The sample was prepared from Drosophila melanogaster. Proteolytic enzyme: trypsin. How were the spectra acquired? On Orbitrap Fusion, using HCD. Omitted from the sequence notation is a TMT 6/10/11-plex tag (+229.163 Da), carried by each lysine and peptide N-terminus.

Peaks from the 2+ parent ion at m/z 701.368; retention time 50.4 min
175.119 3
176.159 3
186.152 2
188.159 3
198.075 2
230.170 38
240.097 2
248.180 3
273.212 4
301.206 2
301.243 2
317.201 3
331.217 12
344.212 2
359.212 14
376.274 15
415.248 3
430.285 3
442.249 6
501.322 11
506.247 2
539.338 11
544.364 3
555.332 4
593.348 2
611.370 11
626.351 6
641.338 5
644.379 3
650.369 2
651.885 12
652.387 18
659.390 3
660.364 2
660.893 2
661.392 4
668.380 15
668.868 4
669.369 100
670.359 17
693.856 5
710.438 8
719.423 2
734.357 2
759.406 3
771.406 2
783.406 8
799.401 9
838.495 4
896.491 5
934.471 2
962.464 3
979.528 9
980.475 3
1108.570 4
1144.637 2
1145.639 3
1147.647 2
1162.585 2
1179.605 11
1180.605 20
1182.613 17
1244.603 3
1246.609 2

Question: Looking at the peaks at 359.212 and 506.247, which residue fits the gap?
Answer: The peaks are 147.035 apart, matching methionine (M) with oxidation with residue mass 147.035.

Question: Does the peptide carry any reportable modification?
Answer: Yes - oxidation on M2.

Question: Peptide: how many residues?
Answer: 7 residues.

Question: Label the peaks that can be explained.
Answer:
669.37	precursor-CH4SO^2+
230.17	intact tag
670.36	b4-CH4SO
376.27	y1
668.38	y3
359.21	b1
331.22	a1
539.34	y2
799.40	b5-CH4SO
979.53	y6-CH4SO
783.41	y4
442.25	b2-CH4SO
896.49	y5
555.33	b3-CH4SO
962.46	b6-CH4SO
734.36	b4
650.37	y3-H2O
506.25	b2

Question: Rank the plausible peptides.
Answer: EM(ox)IDEYK
Est. probability: 99%
Also possible: none found

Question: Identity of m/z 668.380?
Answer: m/z 668.380 is identified as y3, representing the last 3 residues (EYK), charge 1+.